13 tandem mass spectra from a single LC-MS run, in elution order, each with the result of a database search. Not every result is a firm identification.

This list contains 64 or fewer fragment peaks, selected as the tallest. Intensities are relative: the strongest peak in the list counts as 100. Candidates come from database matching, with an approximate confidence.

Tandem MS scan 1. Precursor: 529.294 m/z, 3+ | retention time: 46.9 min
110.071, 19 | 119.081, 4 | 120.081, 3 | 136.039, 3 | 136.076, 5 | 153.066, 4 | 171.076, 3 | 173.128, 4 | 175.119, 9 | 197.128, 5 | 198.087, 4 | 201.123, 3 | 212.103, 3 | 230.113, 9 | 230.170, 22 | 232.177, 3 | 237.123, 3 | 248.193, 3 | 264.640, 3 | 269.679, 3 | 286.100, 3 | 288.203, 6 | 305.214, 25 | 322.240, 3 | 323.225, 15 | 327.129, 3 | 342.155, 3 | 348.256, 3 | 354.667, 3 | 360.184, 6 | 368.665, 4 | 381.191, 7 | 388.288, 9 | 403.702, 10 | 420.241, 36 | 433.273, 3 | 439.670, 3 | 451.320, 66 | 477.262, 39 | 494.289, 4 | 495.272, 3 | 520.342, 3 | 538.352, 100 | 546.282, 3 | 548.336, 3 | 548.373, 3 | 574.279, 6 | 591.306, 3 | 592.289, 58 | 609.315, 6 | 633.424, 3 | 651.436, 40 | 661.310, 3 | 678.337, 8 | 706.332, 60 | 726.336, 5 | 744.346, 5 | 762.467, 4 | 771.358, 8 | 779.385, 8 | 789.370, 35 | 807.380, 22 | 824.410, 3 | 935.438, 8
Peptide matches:
* [+304.2071]-DGN[+0.9840]NTQLSK[+304.2071], 0.80
* [+304.2071]-DGNN[+0.9840]TQLSK[+304.2071], 0.20
Positional isomers that this scan does not fully resolve.
Species: Mus musculus
Peak identities, assuming the first: y1+ (451.320), y2+ (538.352), y2++ (269.679), y3+ (651.436), b1+ (420.241), b2+ (477.262), b3+ (592.289), b4+ (706.332), b5+ (807.380), b6+ (935.438), y2-H2O+ (520.342), y3-H2O+ (633.424), y4-NH3+ (762.467), b3-H2O+ (574.279), b5-H2O+ (789.370), a4+ (678.337), a5+ (779.385), int LS-CO (173.128), int LS (201.123), int TQ-H2O (212.103), int TQ (230.113), cleaved tag (305.214)

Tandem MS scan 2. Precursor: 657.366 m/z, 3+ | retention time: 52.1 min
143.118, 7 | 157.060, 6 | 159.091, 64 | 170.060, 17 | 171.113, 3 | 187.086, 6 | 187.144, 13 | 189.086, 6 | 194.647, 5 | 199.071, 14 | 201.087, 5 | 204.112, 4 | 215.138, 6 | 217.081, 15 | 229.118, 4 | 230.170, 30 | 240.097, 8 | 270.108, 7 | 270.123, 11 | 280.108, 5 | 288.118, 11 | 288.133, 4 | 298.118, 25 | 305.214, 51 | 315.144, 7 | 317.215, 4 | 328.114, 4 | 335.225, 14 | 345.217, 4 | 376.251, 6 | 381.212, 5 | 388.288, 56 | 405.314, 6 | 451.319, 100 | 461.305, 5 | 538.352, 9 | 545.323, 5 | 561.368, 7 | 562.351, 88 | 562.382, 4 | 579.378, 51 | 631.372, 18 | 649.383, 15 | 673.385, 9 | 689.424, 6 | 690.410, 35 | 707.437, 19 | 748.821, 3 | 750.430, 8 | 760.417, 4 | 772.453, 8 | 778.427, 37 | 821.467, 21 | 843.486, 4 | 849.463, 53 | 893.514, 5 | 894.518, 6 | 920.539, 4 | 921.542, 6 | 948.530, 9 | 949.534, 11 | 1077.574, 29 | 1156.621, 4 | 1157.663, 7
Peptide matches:
* K[+304.2071]ESEAVEWQQK[+304.2071], 0.99
Modifications: a TMTpro tag on K1 and a TMTpro tag on K11 | Elemental formula: C75[13C]14H142N18[15N]4O27 | Calculated monoisotopic mass: 1969.0766 Da | Species: Mus musculus
Peak identities: y1+ (451.319), y2+ (579.378), y3+ (707.437), y4+ (893.514), b2+ (562.351), b3+ (649.383), b4+ (778.427), b5+ (849.463), b6+ (948.530), b7+ (1077.574), y2-H2O+ (561.368), y3-H2O+ (689.424), y3-NH3+ (690.410), b2-NH3+ (545.323), b3-H2O+ (631.372), b4-H2O+ (760.417), a1+ (405.314), a4+ (750.430), a5+ (821.467), a6+ (920.539), int AV-CO (143.118), int AV (171.113), int ES-CO (189.086), int ES-H2O (199.071), int EA (201.087), int ES (217.081), int VE (229.118), int SEA-H2O (270.108), int SEA (288.118), int WQ (315.144), immonium W (159.091), cleaved tag (305.214)

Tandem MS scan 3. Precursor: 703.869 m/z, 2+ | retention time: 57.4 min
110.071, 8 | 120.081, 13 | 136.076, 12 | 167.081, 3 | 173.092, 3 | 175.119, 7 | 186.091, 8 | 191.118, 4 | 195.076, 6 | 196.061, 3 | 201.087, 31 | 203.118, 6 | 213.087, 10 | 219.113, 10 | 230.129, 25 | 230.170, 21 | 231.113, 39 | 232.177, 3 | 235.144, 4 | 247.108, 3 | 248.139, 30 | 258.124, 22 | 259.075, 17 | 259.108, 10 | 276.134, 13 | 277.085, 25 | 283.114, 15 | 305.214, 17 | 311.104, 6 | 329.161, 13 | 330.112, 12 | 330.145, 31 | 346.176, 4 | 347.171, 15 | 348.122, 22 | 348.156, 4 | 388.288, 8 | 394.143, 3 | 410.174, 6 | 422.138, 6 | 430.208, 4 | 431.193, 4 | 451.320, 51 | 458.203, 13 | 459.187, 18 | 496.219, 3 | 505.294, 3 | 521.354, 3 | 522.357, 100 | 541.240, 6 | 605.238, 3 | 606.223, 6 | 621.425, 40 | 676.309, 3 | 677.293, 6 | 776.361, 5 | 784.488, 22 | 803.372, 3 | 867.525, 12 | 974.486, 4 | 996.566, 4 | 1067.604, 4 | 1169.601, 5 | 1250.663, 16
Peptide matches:
* QFAEM[+15.9949]YVAK[+304.2071], 0.99
Modifications: oxidation on M5 and a TMTpro tag on K9 | Elemental formula: C58[13C]7H100N12[15N]2O18S | Calculated monoisotopic mass: 1405.7236 Da | Species: Mus musculus
Peak identities: y1+ (451.320), y2+ (522.357), y3+ (621.425), y4+ (784.488), b2+ (276.134), b3+ (347.171), y5-CH4SO+ (867.525), y6-CH4SO+ (996.566), y7-CH4SO+ (1067.604), b2-H2O+ (258.124), b2-NH3+ (259.108), b3-H2O+ (329.161), b3-NH3+ (330.145), b4-H2O+ (458.203), b4-NH3+ (459.187), b5-H2O+ (605.238), b5-NH3+ (606.223), a2+ (248.139), int AE-CO (173.092), int FA-CO (191.118), int AE (201.087), int FA (219.113), int EM[+15.9949]-H2O (259.075), int EM[+15.9949] (277.085), int M[+15.9949]Y-CO (283.114), int M[+15.9949]Y (311.104), int AEM[+15.9949]-H2O (330.112), int AEM[+15.9949] (348.122), int FAE (348.156), int M[+15.9949]YV (410.174), immonium F (120.081), immonium Y (136.076), cleaved tag (305.214)

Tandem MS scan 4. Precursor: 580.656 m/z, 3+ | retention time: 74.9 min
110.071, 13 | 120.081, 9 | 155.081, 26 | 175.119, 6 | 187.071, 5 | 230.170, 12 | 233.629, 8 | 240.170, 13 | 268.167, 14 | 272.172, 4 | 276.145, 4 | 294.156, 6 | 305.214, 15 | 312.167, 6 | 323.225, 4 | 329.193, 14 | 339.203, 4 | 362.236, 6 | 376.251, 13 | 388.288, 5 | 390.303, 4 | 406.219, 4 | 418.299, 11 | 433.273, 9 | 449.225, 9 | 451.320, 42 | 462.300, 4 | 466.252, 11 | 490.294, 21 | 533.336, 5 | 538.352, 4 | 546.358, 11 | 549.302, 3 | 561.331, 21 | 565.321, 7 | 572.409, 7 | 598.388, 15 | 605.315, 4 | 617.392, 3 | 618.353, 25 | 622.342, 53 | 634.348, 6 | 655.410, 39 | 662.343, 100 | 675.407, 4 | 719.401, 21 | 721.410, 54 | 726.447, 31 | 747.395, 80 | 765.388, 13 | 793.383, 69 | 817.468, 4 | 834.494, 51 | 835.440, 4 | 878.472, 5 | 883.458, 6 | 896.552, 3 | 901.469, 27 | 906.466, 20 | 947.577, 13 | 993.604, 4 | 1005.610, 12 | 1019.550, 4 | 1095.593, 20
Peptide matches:
* [+304.2071]-AGNN[+0.9840]MLLVGVHGPR, 0.65
* [+304.2071]-AGN[+0.9840]NMLLVGVHGPR, 0.35
Positional isomers that this scan does not fully resolve.
Species: Mus musculus
Peak identities, assuming the first: y1+ (175.119), y2+ (272.172), y3+ (329.193), y4+ (466.252), y4++ (233.629), y5+ (565.321), y6+ (622.342), y7+ (721.410), y8+ (834.494), y9+ (947.577), b1+ (376.251), b2+ (433.273), b4+ (662.343), b5+ (793.383), b6+ (906.466), b7+ (1019.550), y3-NH3+ (312.167), y4-NH3+ (449.225), y6-NH3+ (605.315), y8-NH3+ (817.468), a4+ (634.348), a5+ (765.388), a6+ (878.472), int GP (155.081), int GVH (294.156), immonium H (110.071), cleaved tag (305.214)

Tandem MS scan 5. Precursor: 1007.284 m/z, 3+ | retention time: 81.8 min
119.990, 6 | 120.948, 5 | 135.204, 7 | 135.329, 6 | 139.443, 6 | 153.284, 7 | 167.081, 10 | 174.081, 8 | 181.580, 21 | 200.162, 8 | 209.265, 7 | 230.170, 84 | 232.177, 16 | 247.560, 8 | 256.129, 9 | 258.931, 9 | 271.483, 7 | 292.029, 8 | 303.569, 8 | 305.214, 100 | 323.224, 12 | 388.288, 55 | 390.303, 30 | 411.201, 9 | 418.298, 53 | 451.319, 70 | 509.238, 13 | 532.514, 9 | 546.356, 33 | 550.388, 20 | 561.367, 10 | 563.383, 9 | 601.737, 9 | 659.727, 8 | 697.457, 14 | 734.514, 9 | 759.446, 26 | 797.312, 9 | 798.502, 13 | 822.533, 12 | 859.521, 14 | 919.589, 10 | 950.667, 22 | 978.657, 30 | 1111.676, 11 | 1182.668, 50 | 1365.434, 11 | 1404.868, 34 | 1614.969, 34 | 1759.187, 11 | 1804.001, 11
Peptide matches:
* [+304.2071]-IQK[+304.2071]PTLDK[+304.2071]PSAETFVK[+304.2071] at M+1, 0.99
Modifications: a TMTpro tag on the N-terminus, a TMTpro tag on K3, a TMTpro tag on K8 and a TMTpro tag on K16 | Elemental formula: C114[13C]28H236N24[15N]8O37 | Calculated monoisotopic mass: 3017.8271 Da | Species: Mus musculus
Peak identities: y1+ (451.319), y2+ (550.388), y3+ (697.457), y4+ (798.502), y8+ (1182.668), y9+ (1614.969), b1+ (418.298), b2+ (546.356), b3+ (978.657), b7+ (1404.868), a1+ (390.303), a3+ (950.667), int PSA (256.129), int QK[+304.2071] (561.367), int PTLDK[+304.2071] (859.521), cleaved tag (305.214)

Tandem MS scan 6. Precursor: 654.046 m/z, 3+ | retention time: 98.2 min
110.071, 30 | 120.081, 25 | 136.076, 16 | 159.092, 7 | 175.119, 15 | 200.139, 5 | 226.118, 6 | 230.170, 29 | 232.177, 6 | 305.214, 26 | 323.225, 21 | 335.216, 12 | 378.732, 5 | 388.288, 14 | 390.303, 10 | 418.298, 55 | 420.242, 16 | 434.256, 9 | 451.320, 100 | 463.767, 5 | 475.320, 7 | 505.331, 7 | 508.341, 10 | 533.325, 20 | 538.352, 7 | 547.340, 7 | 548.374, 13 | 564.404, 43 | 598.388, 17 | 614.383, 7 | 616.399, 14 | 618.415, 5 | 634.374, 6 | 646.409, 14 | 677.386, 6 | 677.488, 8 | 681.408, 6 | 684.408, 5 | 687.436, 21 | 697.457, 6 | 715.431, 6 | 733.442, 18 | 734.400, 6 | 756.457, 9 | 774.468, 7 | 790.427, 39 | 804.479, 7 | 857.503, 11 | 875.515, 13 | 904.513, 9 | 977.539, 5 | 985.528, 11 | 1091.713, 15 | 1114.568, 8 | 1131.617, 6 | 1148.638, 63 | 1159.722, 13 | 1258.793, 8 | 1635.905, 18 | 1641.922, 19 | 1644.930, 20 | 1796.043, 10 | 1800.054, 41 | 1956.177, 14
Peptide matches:
* [+304.2071]-LPTASTC[+57.0215]MNLLK[+304.2071] at M+3, 0.99
Modifications: a TMTpro tag on the N-terminus, carbamidomethylation on C7 and a TMTpro tag on K12 | Elemental formula: C73[13C]14H151N17[15N]4O24S2 | Calculated monoisotopic mass: 1956.1033 Da | Species: Mus musculus
Peak identities: y1+ (451.320), y2+ (564.404), y3+ (677.488), b1+ (418.298), b3+ (616.399), b4+ (687.436), b5+ (774.468), b6+ (875.515), b3-H2O+ (598.388), b5-H2O+ (756.457), b6-H2O+ (857.503), a1+ (390.303), cleaved tag (305.214)

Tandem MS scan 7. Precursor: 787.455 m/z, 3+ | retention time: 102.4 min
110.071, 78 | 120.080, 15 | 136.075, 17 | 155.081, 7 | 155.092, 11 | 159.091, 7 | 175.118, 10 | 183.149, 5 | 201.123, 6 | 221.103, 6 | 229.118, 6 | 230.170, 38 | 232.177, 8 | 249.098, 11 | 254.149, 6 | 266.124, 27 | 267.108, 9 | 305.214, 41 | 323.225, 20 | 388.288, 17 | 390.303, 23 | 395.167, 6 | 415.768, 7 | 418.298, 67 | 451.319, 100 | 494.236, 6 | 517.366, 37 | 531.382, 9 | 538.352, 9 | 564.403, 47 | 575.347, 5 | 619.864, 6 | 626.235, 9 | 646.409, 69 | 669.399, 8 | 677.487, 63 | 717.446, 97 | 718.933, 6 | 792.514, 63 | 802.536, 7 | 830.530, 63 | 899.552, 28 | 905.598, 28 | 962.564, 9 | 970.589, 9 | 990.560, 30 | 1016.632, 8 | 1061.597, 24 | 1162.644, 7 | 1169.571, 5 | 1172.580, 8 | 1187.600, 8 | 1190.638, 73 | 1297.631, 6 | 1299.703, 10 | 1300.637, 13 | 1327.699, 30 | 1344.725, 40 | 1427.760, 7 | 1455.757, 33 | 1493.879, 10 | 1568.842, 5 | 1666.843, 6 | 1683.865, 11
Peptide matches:
* [+304.2071]-LVEALC[+57.0215]AEHQIN[+0.9840]LIK[+304.2071], 0.99
Modifications: a TMTpro tag on the N-terminus, carbamidomethylation on C6, deamidation on N12 and a TMTpro tag on K15 | Elemental formula: C93[13C]14H180N22[15N]4O30S | Calculated monoisotopic mass: 2359.3430 Da | Species: Mus musculus
Peak identities: y1+ (451.319), y2+ (564.403), y3+ (677.487), y4+ (792.514), y5+ (905.598), b1+ (418.298), b2+ (517.366), b3+ (646.409), b4+ (717.446), b5+ (830.530), b6+ (990.560), b7+ (1061.597), b8+ (1190.638), b9+ (1327.699), b10+ (1455.757), b11+ (1568.842), b12+ (1683.865), y6-NH3+ (1016.632), b12-NH3+ (1666.843), a1+ (390.303), a5+ (802.536), a6+ (962.564), a8+ (1162.644), a9+ (1299.703), a10+ (1427.760), int VE-CO (201.123), int VE (229.118), int EH-H2O (249.098), int HQ (266.124), int EH (267.108), int EHQ (395.167), int HQIN[+0.9840] (494.236), immonium H (110.071), cleaved tag (305.214)

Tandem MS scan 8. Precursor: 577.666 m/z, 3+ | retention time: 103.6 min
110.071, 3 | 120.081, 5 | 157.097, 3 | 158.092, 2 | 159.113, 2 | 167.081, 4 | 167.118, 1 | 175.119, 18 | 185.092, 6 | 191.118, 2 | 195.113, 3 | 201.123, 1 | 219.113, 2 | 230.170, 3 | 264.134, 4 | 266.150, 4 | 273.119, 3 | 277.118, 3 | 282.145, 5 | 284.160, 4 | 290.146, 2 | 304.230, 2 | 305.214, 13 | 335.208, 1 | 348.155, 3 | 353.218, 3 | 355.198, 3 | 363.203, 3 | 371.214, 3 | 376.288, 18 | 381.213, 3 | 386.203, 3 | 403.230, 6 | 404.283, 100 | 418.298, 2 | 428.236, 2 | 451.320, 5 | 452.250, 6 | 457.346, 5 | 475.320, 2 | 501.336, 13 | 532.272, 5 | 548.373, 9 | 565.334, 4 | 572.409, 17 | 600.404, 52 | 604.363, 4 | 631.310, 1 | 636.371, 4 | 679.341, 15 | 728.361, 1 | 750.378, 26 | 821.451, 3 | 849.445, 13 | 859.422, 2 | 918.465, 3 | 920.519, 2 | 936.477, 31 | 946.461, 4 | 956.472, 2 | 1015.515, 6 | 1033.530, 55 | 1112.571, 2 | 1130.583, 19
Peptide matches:
* [+304.2071]-VPVPPSVAFELDR at M+1, 0.99
Modifications: a TMTpro tag on the N-terminus | Elemental formula: C74[13C]7H129N17[15N]2O22 | Calculated monoisotopic mass: 1728.9735 Da | Species: Mus musculus
Peak identities: y1+ (175.119), y2+ (290.146), y3+ (403.230), y4+ (532.272), y5+ (679.341), y6+ (750.378), y7+ (849.445), y8+ (936.477), y9+ (1033.530), y10+ (1130.583), b1+ (404.283), b2+ (501.336), b3+ (600.404), y1-NH3+ (158.092), y2-NH3+ (273.119), y3-NH3+ (386.203), y8-H2O+ (918.465), y9-H2O+ (1015.515), y10-H2O+ (1112.571), a1+ (376.288), a3+ (572.409), int PS-CO (157.097), int PS-H2O (167.081), int PP-CO (167.118), int PS (185.092), int AF-CO (191.118), int PP (195.113), int AF (219.113), int PPS-H2O (264.134), int PSV-H2O (266.150), int FE (277.118), int PPS (282.145), int PSV (284.160), int AFE (348.155), int PSVA (355.198), int VPPS (381.213), int PPSVA (452.250), int PSVAFE (631.310), immonium F (120.081), cleaved tag (305.214)

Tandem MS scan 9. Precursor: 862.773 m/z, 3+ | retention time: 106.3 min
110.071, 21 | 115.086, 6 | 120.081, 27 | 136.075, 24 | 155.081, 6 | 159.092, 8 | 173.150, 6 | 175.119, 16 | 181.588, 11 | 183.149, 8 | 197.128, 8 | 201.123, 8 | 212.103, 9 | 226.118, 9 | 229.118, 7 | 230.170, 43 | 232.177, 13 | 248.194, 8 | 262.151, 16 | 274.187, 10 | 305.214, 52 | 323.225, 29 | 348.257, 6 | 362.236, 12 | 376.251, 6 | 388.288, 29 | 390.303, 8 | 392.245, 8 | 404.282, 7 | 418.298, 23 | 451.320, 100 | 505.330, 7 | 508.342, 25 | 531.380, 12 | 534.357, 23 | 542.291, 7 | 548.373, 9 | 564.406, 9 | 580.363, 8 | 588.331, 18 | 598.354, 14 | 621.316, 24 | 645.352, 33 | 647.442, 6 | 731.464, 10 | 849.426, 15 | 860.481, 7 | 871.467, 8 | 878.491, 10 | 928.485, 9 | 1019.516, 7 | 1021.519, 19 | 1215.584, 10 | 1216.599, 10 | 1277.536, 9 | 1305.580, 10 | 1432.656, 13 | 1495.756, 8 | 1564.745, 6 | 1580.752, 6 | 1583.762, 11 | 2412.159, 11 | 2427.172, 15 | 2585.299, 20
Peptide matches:
* [+304.2071]-SNDIDLEGFDSVISSTEK[+304.2071], carrying a sodium ion in place of a proton (+21.982 Da) at an undetermined site, 0.40
Peak identities: y1+ (451.320), y2+ (580.363), y11+ (1495.756), b1+ (392.245), b3+ (621.316), b5+ (849.426), b10+ (1432.656), immonium F (120.081), cleaved tag (305.214)

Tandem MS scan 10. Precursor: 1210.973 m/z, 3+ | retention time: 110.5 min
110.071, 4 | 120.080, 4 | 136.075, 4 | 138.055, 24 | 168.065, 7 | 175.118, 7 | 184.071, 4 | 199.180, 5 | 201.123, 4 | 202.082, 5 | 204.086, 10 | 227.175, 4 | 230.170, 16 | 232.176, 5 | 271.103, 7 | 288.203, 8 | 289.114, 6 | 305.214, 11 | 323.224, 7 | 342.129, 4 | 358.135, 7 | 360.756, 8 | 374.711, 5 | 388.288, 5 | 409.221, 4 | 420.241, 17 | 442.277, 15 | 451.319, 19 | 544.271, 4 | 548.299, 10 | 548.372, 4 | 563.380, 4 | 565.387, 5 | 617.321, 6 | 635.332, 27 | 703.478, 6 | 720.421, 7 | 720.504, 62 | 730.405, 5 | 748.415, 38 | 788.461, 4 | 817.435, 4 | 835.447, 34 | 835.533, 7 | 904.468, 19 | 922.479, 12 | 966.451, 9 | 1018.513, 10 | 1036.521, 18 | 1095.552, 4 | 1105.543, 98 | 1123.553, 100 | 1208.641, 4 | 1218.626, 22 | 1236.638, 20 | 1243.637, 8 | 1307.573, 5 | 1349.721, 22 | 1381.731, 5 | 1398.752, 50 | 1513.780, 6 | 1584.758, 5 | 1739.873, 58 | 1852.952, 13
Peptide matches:
* [+304.2071]-DQSLSSNSILLVSELPEDGFTEEDIRK[+304.2071] at M+1, 0.99
Modifications: a TMTpro tag on the N-terminus and a TMTpro tag on K27 | Elemental formula: C145[13C]14H259N35[15N]4O56 | Calculated monoisotopic mass: 3628.8969 Da
Peak identities: y1+ (451.319), y3+ (720.504), y3++ (360.756), y4+ (835.533), y9+ (1398.752), y10+ (1513.780), y12+ (1739.873), y13+ (1852.952), b1+ (420.241), b2+ (548.299), b3+ (635.332), b4+ (748.415), b5+ (835.447), b6+ (922.479), b7+ (1036.521), b8+ (1123.553), b9+ (1236.638), b10+ (1349.721), y3-NH3+ (703.478), y9-NH3+ (1381.731), b3-H2O+ (617.321), b4-H2O+ (730.405), b5-H2O+ (817.435), b6-H2O+ (904.468), b7-H2O+ (1018.513), b8-H2O+ (1105.543), b9-H2O+ (1218.626), a4+ (720.421), a8+ (1095.552), a9+ (1208.641), int SN-H2O (184.071), int IL-CO (199.180), int SL (201.123), int SN (202.082), int IL (227.175), int SSN-H2O (271.103), int SSN (289.114), int PED (342.129), immonium F (120.080), cleaved tag (305.214)

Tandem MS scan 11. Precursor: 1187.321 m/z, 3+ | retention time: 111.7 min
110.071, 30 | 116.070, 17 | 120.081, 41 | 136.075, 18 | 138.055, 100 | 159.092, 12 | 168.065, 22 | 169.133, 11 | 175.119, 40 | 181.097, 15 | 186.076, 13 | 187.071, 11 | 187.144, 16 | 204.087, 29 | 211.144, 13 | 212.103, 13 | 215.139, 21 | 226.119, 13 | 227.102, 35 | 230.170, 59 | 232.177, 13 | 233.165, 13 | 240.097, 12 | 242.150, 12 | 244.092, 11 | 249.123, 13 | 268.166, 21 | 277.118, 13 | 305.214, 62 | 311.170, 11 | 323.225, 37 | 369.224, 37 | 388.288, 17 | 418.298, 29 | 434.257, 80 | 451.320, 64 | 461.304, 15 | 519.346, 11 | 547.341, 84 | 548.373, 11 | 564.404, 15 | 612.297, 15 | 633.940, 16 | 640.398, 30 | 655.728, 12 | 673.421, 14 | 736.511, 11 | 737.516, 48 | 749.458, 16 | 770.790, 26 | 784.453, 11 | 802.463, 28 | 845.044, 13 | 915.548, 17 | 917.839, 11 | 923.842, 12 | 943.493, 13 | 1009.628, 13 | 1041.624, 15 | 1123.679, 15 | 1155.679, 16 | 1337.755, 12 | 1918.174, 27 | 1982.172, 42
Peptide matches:
* [+304.2071]-K[+304.2071]PK[+304.2071]PM[+15.9949]LETEVLDSEEGGLATIFEP at M+1, 0.45
* [+304.2071]-K[+304.2071]PK[+304.2071]P[+15.9949]MLETEVLDSEEGGLATIFEP at M+1, 0.10
Positional isomers that this scan does not fully resolve.
Peak identities, assuming the first: y1+ (116.070), b1+ (737.516), b3++ (633.940), b10++ (1041.624), b12++ (1155.679), y2-H2O+ (227.102), immonium F (120.081), cleaved tag (305.214)

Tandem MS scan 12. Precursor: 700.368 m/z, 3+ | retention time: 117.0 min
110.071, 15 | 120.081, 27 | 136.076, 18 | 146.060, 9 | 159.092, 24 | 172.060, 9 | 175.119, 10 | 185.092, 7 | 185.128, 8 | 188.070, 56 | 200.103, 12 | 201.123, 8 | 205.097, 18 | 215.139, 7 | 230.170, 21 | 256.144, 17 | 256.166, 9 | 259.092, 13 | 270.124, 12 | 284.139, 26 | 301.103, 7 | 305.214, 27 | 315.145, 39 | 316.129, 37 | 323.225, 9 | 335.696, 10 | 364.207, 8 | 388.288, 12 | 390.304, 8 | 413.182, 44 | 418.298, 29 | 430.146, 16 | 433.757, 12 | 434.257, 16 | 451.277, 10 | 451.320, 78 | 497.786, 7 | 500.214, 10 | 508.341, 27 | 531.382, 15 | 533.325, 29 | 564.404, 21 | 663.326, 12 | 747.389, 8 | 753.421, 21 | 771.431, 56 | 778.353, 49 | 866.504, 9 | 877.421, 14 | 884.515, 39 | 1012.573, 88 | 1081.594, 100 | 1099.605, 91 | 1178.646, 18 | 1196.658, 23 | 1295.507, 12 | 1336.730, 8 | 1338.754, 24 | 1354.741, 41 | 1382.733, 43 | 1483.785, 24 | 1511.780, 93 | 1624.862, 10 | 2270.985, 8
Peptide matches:
* [+304.2071]-LDHTLQSPWEIAAQW, 0.99
Modifications: a TMTpro tag on the N-terminus | Elemental formula: C91[13C]7H144N22[15N]2O27 | Calculated monoisotopic mass: 2098.0808 Da | Species: Mus musculus
Peak identities: y1+ (205.097), b1+ (418.298), b2+ (533.325), b3++ (335.696), b4+ (771.431), b5+ (884.515), b6+ (1012.573), b7+ (1099.605), b8+ (1196.658), b9+ (1382.733), b10+ (1511.780), b11+ (1624.862), y2-H2O+ (315.145), y2-NH3+ (316.129), b4-H2O+ (753.421), b5-H2O+ (866.504), b5-H2O++ (433.757), b6-H2O++ (497.786), b7-H2O+ (1081.594), b8-H2O+ (1178.646), b10-H2O++ (747.389), a1+ (390.304), a9+ (1354.741), a10+ (1483.785), int SP (185.092), int IA (185.128), int AQ (200.103), int TL (215.139), int PW-CO (256.144), int IAA (256.166), int PW (284.139), int PWE (413.182), int SPWE (500.214), immonium H (110.071), immonium W (159.092), cleaved tag (305.214)

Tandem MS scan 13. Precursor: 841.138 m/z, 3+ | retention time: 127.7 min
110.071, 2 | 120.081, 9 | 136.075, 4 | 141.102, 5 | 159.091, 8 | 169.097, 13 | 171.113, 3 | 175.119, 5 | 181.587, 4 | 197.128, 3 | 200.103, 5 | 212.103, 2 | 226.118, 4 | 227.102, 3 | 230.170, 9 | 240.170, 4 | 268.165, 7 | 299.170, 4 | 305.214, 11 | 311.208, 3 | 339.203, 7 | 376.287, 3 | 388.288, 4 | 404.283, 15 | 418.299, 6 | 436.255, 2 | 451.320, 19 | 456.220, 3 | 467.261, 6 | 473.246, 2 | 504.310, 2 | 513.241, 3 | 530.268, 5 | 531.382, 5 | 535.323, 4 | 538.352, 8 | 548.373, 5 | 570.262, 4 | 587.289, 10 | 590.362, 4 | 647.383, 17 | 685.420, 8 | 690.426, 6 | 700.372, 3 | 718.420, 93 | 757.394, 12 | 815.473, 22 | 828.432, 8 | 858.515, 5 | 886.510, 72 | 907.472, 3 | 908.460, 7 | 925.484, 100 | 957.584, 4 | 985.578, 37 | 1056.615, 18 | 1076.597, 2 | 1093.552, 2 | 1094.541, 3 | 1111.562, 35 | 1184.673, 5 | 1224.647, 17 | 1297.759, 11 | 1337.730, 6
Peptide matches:
* [+304.2071]-VWGAPAVAQLLWPAGLGGPGGSR, 0.99
Modifications: a TMTpro tag on the N-terminus | Elemental formula: C111[13C]7H182N30[15N]2O29 | Calculated monoisotopic mass: 2520.3926 Da | Species: Mus musculus
Peak identities: y1+ (175.119), y5+ (473.246), y6+ (530.268), y7+ (587.289), y8+ (700.372), y9+ (757.394), y10+ (828.432), y11+ (925.484), y12+ (1111.562), y13+ (1224.647), y14+ (1337.730), b1+ (404.283), b2+ (590.362), b3+ (647.383), b4+ (718.420), b5+ (815.473), b6+ (886.510), b7+ (985.578), b8+ (1056.615), b9+ (1184.673), b10+ (1297.759), y5-NH3+ (456.220), y6-NH3+ (513.241), y7-NH3+ (570.262), y11-H2O+ (907.472), y11-NH3+ (908.460), y12-H2O+ (1093.552), y12-NH3+ (1094.541), a1+ (376.287), a4+ (690.426), a6+ (858.515), a7+ (957.584), int AP-CO (141.102), int AP (169.097), int AV (171.113), int AQ (200.103), int GGP (212.103), int GAP (226.118), int PAV (268.165), int VAQ (299.170), int APAV (339.203), int PAVAQ (467.261), immonium W (159.091), cleaved tag (305.214)

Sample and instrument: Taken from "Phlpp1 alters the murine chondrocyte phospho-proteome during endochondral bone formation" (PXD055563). The material is from Mus musculus. The sample: material: chondrocytes; extract: total protein (unenriched); fraction: 07. Proteins were cut into peptides with trypsin. The mass spectrometer was Orbitrap Fusion Lumos.